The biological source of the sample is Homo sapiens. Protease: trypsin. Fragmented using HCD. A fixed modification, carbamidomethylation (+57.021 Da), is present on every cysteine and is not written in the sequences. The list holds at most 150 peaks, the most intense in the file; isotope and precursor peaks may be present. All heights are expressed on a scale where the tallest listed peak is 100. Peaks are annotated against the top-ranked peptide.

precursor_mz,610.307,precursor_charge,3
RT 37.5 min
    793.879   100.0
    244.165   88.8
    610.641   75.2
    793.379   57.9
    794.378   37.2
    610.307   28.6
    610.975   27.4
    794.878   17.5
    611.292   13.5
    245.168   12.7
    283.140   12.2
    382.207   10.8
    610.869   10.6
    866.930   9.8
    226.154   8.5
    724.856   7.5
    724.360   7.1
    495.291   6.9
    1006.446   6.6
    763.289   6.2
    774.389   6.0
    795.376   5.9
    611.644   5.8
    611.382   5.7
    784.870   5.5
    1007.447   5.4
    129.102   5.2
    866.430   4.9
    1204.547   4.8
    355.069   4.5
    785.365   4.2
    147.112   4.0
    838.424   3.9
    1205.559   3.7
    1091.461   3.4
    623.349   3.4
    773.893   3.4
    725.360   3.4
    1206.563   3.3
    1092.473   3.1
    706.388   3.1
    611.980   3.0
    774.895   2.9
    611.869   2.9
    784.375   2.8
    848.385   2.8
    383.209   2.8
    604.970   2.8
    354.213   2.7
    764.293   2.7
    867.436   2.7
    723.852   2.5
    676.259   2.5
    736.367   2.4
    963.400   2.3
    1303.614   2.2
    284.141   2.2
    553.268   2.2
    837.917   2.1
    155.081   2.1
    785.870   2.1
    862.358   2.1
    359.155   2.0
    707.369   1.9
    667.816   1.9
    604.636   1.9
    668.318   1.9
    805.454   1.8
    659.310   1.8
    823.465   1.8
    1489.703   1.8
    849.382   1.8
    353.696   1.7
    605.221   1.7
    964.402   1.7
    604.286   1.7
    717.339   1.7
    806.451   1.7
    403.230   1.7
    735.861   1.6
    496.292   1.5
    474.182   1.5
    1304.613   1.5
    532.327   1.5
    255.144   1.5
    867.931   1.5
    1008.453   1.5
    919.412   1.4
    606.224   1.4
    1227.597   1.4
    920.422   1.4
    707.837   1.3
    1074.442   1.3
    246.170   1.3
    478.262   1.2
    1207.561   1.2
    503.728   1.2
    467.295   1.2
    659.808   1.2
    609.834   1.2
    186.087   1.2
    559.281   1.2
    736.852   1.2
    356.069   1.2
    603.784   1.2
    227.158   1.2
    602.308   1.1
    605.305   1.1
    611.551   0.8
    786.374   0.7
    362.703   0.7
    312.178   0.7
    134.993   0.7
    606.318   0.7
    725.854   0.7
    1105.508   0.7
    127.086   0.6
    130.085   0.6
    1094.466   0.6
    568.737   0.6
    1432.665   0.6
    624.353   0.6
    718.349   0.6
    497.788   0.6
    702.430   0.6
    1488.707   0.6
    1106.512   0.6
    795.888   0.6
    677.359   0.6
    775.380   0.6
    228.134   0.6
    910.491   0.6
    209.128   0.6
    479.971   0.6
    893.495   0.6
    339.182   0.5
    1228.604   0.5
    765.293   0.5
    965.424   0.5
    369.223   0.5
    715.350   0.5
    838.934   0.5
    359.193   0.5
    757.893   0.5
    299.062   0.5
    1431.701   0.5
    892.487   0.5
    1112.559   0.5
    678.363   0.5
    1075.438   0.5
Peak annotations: {"147.112": "y1 +K", "244.165": "y2 +P", "359.193": "y3 +D", "602.308": "y5 +KD", "717.339": "y6 +D", "848.385": "y7 +M", "919.412": "y8 +A", "1006.446": "y9 +S", "503.728": "y9++", "1105.508": "y10 +V", "553.268": "y10++", "603.784": "y11++ +T", "667.816": "y12++ +Q", "724.360": "y13++ +I", "773.893": "y14++ +V", "837.917": "y15++ +Q", "866.430": "y16++ +G", "155.081": "b2 +PG", "283.140": "b3 +Q", "382.207": "b4 +V", "495.291": "b5 +I", "623.349": "b6 +Q", "823.465": "b8 +TV", "910.491": "b9 +S", "1227.597": "b12 +AMD", "735.861": "b14++ +KD", "793.379": "b15++ +D", "129.102": "y1-H2O", "130.085": "y1-NH3", "226.154": "y2-H2O", "715.350": "y13-H2O++", "478.262": "b5-NH3", "606.318": "b6-NH3", "706.388": "b7-H2O", "707.369": "b7-NH3", "805.454": "b8-H2O", "892.487": "b9-H2O", "784.375": "b15-H2O++", "784.870": "b15-NH3++", "127.086": "a2", "255.144": "a3", "354.213": "a4", "467.295": "a5", "604.636": "p-NH3+++", "610.307": "p+++", "186.087": "int. GQ", "228.134": "int. QV", "359.155": "int. DKD", "474.182": "int. DKDD", "227.158": "y2-H2O isotope", "245.168": "y2 isotope", "246.170": "y2 2nd isotope", "284.141": "b3 isotope", "383.209": "b4 isotope", "496.292": "b5 isotope", "604.286": "y11++ isotope", "604.970": "p-NH3+++ isotope", "605.305": "p-NH3+++ 2nd isotope", "624.353": "b6 isotope", "668.318": "y12++ isotope", "724.856": "y13++ isotope", "725.360": "y13++ 2nd isotope", "736.367": "b14++ isotope", "774.389": "y14++ isotope", "774.895": "y14++ 2nd isotope", "785.365": "b15-NH3++ isotope", "785.870": "b15-NH3++ 2nd isotope", "786.374": "b15-NH3++ 3rd isotope", "793.879": "b15++ isotope", "794.378": "b15++ 2nd isotope", "794.878": "b15++ 3rd isotope", "806.451": "b8-H2O isotope", "838.424": "y15++ isotope", "849.382": "y7 isotope", "866.930": "y16++ isotope", "867.436": "y16++ 2nd isotope", "867.931": "y16++ 3rd isotope", "893.495": "b9-H2O isotope", "920.422": "y8 isotope", "1007.447": "y9 isotope", "1008.453": "y9 2nd isotope", "1106.512": "y10 isotope", "1228.604": "b12 isotope"}
Rank 1: PGQVIQTVSAMDKDDPK (99%)
Mods: none; Formula: C77H129N21O28S; Cleavages seen: 15 of 16; Source protein: Cadherin-8 (CDH8, P55286); Residues: 510-526; Species: Homo sapiens; Stretches of unproven order: K13-D14